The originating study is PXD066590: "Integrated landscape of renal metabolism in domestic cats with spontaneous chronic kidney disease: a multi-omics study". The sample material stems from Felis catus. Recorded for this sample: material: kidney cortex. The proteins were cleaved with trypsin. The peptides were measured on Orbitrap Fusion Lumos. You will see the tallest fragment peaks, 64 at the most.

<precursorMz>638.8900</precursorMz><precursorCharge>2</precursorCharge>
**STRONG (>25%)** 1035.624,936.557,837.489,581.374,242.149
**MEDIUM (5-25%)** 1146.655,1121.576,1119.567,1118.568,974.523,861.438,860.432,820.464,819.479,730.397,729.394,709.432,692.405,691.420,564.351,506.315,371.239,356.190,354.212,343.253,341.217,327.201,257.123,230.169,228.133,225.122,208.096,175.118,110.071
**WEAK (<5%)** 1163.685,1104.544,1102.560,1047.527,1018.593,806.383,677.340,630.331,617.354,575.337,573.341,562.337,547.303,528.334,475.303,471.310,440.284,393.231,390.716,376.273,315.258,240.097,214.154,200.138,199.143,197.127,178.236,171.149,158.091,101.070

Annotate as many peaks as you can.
{"y9": 1035.624, "b2": 242.149, "y8": 936.557, "y5": 581.374, "y7": 837.489, "b3": 341.217, "y1": 175.118, "y6": 709.432, "y3": 371.239, "y3-NH3": 354.212, "b2-NH3": 225.122, "y7-NH3": 820.464, "y5-NH3": 564.351, "int. QV": 228.133, "y6-NH3": 692.405, "y10-NH3": 1146.655, "int. QQ": 257.123, "int. QVV": 327.201, "int. VQQ": 356.190, "immonium Q": 101.070, "int. VV-CO": 171.149, "int. PV": 197.127, "y9-NH3": 1018.593, "b4": 440.284, "int. QV-CO": 200.138, "a2": 214.154, "y10": 1163.685, "int. VV": 199.143, "y1-NH3": 158.091}

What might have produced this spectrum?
{"LQVVQQPLPVR": "99%"}

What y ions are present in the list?
y1, y3, y5, y6, y7, y8, y9 and y10.

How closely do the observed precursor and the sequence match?
Error in ppm: -0.7 (calculated m/z 638.8904).